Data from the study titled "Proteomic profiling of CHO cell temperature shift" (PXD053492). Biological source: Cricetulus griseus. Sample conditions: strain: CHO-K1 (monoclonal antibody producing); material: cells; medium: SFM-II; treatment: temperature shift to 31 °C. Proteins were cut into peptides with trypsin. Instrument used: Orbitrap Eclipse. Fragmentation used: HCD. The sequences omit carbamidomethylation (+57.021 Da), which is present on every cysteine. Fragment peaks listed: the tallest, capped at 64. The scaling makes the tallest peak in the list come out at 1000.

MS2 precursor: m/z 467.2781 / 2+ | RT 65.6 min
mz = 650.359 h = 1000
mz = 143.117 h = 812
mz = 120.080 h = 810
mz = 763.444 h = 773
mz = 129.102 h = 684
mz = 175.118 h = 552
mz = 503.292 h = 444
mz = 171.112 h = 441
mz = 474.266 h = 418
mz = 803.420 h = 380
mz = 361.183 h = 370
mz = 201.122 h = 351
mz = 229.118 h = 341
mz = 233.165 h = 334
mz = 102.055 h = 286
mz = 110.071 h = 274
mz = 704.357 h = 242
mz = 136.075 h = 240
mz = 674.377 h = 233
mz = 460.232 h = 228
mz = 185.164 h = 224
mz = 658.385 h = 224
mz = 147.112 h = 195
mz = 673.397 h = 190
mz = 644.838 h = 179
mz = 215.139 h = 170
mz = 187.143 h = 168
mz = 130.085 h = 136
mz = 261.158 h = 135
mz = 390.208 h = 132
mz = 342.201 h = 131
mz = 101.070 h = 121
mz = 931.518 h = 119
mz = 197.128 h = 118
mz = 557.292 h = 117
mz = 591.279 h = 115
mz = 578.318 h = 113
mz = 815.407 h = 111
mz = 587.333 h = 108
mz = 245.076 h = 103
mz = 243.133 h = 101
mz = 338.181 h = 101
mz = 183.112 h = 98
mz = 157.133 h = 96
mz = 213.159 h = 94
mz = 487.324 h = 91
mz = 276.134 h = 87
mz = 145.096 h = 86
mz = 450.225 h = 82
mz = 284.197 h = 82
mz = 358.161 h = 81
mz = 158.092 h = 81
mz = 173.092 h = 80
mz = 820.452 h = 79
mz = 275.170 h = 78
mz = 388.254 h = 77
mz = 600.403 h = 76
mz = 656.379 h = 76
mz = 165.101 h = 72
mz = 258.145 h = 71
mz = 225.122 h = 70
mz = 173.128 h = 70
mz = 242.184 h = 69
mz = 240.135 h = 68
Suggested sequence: AVIFLNTR (0.50); else AVIFINTR (0.50)
Leucine and isoleucine cannot be told apart here.
Measured neutral mass: 932.542 Da
Fragment assignments (top candidate): y1 175.118; y3 390.208; y4 503.292; y5 650.359; y6 763.444; b2 171.112; b3 284.197; b6 658.385; y1-NH3 158.092; a2 143.117; immonium F 120.080